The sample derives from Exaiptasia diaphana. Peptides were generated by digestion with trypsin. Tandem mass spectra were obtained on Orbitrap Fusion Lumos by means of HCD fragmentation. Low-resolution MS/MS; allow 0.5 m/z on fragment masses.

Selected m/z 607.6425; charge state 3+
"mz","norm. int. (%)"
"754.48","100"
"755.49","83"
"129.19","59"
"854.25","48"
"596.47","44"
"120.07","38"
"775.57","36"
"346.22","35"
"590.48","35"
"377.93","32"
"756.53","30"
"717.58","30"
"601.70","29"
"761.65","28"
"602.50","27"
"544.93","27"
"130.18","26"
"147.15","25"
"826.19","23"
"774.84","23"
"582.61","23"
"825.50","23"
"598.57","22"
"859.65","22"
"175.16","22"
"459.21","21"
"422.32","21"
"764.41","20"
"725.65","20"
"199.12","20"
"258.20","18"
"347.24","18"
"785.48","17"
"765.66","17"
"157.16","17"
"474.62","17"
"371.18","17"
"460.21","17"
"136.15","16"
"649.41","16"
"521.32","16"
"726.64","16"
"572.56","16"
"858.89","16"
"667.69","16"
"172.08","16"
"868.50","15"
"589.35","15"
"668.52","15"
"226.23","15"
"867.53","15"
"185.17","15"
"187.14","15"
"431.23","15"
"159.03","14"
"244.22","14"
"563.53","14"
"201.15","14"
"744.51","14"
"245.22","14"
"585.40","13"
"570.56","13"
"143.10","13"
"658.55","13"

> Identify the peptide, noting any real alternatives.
{"NGTDVDRDALDKVFQK": "99%"}

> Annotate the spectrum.
147.15 [y1], 422.32 [y3], 521.32 [y4], 649.41 [y5], 764.41 [y6], 717.58 [y12++], 774.84 [y13++], 825.50 [y14++], 854.25 [y15++], 172.08 [b2], 129.19 [y1-H2O], 120.07 [imm F]

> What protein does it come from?
Caspase-3 (A0A913WTG6), residues 200 to 215 (shared; other genes: 1).

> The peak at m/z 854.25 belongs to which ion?
The peak at m/z 854.25 is the ion y15++, which here means the last 15 residues (GTDVDRDALDKVFQK), charge 2+.

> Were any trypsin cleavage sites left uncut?
Number missed: 2, directly after R7 and K12.

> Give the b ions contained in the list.
b2.